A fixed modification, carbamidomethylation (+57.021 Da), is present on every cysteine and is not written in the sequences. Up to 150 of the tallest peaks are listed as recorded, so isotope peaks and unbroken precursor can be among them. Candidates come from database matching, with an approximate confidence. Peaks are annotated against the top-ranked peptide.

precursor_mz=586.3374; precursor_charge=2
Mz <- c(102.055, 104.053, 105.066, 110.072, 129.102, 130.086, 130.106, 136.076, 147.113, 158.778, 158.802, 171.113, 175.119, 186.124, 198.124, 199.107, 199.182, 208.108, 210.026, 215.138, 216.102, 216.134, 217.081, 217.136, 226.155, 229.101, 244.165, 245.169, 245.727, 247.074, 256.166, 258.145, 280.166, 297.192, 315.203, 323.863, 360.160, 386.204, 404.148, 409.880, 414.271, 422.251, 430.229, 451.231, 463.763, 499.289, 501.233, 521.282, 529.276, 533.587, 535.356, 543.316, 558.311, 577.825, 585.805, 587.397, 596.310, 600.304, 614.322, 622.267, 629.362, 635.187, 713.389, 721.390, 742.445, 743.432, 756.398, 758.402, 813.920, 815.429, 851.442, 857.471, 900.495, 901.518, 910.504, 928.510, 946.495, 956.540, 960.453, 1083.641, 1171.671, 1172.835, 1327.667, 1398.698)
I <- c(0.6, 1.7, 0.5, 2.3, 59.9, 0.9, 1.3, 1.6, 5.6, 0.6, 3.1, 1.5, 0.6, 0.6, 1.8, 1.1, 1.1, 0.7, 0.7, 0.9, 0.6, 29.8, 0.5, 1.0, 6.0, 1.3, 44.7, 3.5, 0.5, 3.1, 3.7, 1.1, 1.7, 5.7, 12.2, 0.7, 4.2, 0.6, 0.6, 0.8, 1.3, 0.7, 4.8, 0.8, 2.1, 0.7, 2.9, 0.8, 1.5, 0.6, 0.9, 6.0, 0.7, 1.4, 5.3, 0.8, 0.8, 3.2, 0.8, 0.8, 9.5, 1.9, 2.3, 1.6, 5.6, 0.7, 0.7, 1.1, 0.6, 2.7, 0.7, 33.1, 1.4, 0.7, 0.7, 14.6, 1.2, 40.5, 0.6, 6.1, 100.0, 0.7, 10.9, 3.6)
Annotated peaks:
- y1 +K, 147.113
- y2 +P, 244.165
- y4 +GI, 414.271
- y6 +SQ, 629.362
- y7 +I, 742.445
- y8 +D, 857.471
- y9 +V, 956.540
- b2 +SK, 216.134
- b3 +V, 315.203
- b4 +D, 430.229
- b5 +I, 543.316
- b7 +SQ, 758.402
- b8 +G, 815.429
- b9 +I, 928.510
- y1-H2O, 129.102
- y1-NH3, 130.086
- y2-H2O, 226.155
- b2-H2O, 198.124
- b2-NH3, 199.107
- b3-H2O, 297.192
- b9-H2O, 910.504
- prec-NH3++, 577.825
- prec, 1171.671
- internal GI, 171.113
- internal ISQG, 386.204
- y1-H2O iso1, 130.106
- b2 iso1, 217.136
- y2 iso1, 245.169
Sequences that fit:
1. SKVDISQGIPK (99%)
PTMs: none
Matched intensity: 81%
Backbone bonds with an ion: 8 of 10
Protein: 60S ribosomal export protein NMD3 (NMD3, Q96D46)
Measured neutral mass: 1170.660 Da
Residues whose order the peaks leave open: S1-K2, S6-Q7

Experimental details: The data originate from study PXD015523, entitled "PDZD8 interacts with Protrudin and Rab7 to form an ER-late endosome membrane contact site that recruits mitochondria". Species: Homo sapiens. The proteins had been digested by trypsin. Tandem mass spectra were obtained on Q Exactive Plus. Processing: isotope clusters collapsed and converted to charge 1; other peaks left as measured.